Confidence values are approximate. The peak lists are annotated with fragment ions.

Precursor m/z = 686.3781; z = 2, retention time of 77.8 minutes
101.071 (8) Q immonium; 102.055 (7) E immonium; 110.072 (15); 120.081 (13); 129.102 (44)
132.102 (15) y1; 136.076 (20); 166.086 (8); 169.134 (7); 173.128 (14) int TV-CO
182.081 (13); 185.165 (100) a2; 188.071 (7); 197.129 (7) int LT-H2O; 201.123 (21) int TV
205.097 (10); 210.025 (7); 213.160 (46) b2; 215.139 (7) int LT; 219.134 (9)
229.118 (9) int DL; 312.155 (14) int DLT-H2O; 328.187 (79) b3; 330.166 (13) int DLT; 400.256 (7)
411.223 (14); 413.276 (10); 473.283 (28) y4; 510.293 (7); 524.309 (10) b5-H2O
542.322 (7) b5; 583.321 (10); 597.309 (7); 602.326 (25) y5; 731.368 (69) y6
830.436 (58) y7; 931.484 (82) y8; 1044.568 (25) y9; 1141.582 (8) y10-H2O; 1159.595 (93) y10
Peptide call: LVDLTVEEGQRL (confidence 99%)
Modified residues: none | Explained intensity: 78% | Backbone bonds with an ion: 8 of 11 | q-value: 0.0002

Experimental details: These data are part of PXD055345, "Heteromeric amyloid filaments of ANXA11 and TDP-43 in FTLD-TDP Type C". This sample is of Homo sapiens origin. Experimental condition: material: prefrontal cortex, sarkosyl-insoluble filament extract; clinical group: FTLD-TDP type C; extract: sarkosyl-insoluble, chymotrypsin digest; fraction: 3. The protein sample was treated with chymotrypsin for digestion. Which instrument and fragmentation? Q Exactive Plus and HCD.